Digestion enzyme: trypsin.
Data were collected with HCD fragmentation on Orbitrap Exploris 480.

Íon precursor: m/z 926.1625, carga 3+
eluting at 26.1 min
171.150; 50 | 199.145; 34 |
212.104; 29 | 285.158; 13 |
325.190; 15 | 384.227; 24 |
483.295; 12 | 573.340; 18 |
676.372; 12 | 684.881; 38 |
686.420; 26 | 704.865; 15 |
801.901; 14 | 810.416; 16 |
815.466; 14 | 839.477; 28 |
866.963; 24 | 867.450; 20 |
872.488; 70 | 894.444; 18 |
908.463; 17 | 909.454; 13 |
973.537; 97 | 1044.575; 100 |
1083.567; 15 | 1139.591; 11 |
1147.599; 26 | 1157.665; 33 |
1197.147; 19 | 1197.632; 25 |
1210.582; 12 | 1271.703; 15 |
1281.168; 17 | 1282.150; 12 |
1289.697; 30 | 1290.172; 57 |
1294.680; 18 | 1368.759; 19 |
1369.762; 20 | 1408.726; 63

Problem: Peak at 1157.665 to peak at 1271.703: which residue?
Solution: That is a gap of 114.038, so it matches asparagine (N) (residue mass 114.043).

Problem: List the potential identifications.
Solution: VVGQVEARPAGTENPNLATGEIEVVAR
Probability: 99%

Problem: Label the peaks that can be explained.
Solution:
1044.575: y10
973.537: y9
872.488: y8
1408.726: b14
171.150: a2
684.881: y13 2+
199.145: b2
1157.665: y11
212.104: internal-NP
839.477: b8
1147.599: y22 2+
686.420: y6
866.963: b17 2+
384.227: b4
1369.762: y13 iso1
1368.759: y13
1294.680: b13
573.340: y5
1281.168: y25-NH3 2+
810.416: b16 2+
704.865: b14 2+
1271.703: y12
325.190: internal-PNL
801.901: b16-NH3 2+
815.466: y7
285.158: internal-VGQ
676.372: y13-NH3 2+
483.295: b5

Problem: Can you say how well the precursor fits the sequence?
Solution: We calculate m/z 926.1578, so the error is +5.1 ppm.

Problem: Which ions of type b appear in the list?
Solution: b2, b4, b5, b8, b13, b14, b16 and b17.